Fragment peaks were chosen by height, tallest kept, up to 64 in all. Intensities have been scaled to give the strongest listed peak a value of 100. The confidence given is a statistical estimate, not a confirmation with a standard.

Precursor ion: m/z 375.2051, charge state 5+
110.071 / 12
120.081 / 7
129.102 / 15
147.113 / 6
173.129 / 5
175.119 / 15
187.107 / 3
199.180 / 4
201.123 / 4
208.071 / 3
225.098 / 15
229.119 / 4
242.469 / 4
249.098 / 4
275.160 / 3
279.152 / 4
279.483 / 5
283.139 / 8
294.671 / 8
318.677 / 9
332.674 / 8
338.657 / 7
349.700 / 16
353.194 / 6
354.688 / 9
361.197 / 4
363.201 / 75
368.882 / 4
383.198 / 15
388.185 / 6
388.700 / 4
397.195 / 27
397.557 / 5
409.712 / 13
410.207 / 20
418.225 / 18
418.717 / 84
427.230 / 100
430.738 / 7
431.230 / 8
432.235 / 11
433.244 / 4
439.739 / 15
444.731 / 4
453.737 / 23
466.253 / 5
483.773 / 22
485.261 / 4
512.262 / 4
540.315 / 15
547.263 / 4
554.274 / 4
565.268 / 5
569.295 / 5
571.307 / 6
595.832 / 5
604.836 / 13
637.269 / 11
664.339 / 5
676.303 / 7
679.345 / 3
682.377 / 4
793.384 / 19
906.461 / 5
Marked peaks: 175.119: y1 +R, 361.197: y2 +W, 432.235: y3 +A, 294.671: y4++ +R, 363.201: y5++ +H, 242.469: y5+++, 427.230: y6++ +Q, 483.773: y7++ +I, 540.315: y8++ +L, 604.836: y9++ +E, 225.098: b2 +SH, 353.194: b3 +K, 565.268: b5 +PD, 283.139: b5++, 664.339: b6 +V, 332.674: b6++, 793.384: b7 +E, 397.195: b7++, 906.461: b8 +L, 453.737: b8++, 571.307: y4-NH3, 354.688: y5-NH3++, 418.717: y6-NH3++, 595.832: y9-H2O++, 547.263: b5-H2O, 444.731: b8-H2O++, 201.123: int. VE-CO, 229.119: int. VE, 110.071: imm. H
Best candidate: SHKPDVELIQHRAWR
How sure: firm, 99%
Formula: C83H130N28O22; Mass error: -1.2 ppm; Residues whose order the peaks leave open: S1-H2, P4-D5

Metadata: Sample details: run type: standard. Fragmentation | HCD. Origin: chemical peptide synthesis.